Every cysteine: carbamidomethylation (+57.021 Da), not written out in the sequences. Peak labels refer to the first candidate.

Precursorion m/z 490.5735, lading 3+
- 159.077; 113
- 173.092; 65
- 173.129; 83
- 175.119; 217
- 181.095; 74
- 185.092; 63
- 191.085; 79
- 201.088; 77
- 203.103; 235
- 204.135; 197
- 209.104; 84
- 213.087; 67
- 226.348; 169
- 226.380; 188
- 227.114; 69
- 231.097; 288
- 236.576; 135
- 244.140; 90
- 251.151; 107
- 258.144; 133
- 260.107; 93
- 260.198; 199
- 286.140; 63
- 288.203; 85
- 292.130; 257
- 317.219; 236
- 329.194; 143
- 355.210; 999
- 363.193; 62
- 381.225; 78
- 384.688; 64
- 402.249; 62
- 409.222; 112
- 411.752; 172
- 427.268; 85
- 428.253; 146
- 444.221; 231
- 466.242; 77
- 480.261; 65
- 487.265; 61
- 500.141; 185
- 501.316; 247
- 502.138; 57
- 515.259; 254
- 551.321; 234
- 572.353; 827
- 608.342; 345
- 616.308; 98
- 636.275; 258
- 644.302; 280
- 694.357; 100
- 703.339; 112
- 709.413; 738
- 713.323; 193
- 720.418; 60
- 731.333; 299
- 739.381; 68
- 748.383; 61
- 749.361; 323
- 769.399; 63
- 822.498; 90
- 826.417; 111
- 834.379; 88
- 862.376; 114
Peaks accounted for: 739.381 y5, 826.417 y6 +S, 244.140 b2 +SR, 444.221 b4 +AE, 515.259 b5 +A, 644.302 b6 +E, 731.333 b7 +S, 227.114 b2-NH3, 713.323 b7-H2O, 487.265 a5, 616.308 a6, 703.339 a7
Top hit: SRAEAESWYRSK
Estimated probability: 0.90
PTMs: none | Formula: C63H96N20O21 | Monoisotopic mass: 1468.7059 Da | Error: -4.9 ppm | Intensity explained: 17% | Bond coverage: 5 of 11 | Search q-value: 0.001 | Observed mass: 1468.699 Da

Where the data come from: Source organism: Homo sapiens. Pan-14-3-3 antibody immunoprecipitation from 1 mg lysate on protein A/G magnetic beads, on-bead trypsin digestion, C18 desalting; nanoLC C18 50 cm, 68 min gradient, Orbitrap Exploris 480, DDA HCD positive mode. Experimental condition: strain: MCF7; material: cells; extract: pan-14-3-3 immunoprecipitation. The protease used was trypsin. The peptide ions were fragmented by HCD; the mass spectrometer was Orbitrap Exploris 480.